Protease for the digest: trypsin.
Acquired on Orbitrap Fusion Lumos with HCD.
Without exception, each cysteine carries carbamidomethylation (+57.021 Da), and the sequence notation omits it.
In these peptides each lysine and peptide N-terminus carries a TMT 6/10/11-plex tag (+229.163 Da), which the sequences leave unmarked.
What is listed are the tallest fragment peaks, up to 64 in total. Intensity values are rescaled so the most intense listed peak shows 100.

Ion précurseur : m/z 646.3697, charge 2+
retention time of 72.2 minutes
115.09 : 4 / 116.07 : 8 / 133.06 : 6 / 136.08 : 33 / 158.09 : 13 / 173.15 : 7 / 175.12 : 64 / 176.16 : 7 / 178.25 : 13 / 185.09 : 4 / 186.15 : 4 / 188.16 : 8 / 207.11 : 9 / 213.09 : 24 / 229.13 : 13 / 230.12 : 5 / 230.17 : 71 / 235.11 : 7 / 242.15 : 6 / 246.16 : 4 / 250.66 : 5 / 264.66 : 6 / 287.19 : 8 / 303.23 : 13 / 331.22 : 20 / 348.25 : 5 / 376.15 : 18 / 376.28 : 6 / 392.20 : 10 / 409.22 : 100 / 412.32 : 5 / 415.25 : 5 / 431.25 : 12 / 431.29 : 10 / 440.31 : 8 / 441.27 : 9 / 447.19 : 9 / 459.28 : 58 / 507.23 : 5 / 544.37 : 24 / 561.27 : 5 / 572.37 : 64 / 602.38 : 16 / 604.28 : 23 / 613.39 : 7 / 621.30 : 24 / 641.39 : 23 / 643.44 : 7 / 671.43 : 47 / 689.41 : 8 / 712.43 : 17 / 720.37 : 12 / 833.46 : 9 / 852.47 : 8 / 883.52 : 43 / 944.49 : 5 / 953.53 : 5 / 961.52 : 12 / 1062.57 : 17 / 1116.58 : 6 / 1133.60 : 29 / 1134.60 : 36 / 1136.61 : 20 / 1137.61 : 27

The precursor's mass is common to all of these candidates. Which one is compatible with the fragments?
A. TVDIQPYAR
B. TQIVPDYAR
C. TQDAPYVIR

B
Matched ions (b and y): 6 for A, 12 for B and 5 for C.

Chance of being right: 99%
Marked peaks: imm(Y) (136.08); y1-NH3 (158.09); y1 (175.12); int(PD-CO) (185.09); int(YA-CO) (207.11); int(PD) (213.09); y2-NH3 (229.13); intact tag (230.17); int(YA) (235.11); int(QI) (242.15); y2 (246.16); a1 (303.23); b1 (331.22); int(PDY) (376.15); y3-NH3 (392.20); y3 (409.22); a2 (431.29); b2-H2O (441.27); int(PDYA) (447.19); b2 (459.28); y4-NH3 (507.23); a3 (544.37); b3 (572.37); y5-NH3 (604.28); y5 (621.30); a4 (643.44); b4 (671.43); y6 (720.37); y7 (833.46); b6 (883.52); y8-NH3 (944.49); y8 (961.52)